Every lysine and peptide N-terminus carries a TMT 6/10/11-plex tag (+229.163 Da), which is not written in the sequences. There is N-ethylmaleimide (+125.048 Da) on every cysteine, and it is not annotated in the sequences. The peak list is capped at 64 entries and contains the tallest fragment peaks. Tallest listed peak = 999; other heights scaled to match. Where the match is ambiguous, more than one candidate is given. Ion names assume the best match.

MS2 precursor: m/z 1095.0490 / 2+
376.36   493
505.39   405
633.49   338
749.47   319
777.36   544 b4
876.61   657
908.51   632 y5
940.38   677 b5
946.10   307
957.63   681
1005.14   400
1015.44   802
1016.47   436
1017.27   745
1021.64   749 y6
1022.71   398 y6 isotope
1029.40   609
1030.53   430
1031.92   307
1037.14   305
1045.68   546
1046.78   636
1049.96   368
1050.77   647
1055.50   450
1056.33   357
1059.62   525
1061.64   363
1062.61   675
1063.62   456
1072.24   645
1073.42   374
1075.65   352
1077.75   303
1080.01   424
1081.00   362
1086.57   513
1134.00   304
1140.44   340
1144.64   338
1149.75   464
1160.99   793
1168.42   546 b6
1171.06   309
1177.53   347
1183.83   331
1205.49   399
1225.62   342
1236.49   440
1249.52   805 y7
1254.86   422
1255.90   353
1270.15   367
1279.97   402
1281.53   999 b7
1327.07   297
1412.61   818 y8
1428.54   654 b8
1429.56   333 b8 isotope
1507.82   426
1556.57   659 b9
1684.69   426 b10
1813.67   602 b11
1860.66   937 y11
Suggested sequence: VGCYYCLFQQEK 0.99
Mods: only the fixed ones
Elemental formula: C95[13C]8H151N19[15N]2O27S2
Calculated monoisotopic mass: 2188.0739 Da
Explained intensity: 31%
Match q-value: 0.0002

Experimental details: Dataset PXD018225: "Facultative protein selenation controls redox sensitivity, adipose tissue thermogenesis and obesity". Sample: Mus musculus. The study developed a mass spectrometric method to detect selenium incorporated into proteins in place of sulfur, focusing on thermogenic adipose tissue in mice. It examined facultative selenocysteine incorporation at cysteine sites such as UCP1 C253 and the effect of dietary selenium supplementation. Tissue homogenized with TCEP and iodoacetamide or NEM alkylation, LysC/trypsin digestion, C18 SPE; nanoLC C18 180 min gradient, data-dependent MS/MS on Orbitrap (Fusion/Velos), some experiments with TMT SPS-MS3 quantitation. Protein cleavage by trypsin. Data were collected with CID fragmentation on LTQ Orbitrap Velos. Low-resolution MS/MS; allow 0.5 m/z on fragment masses.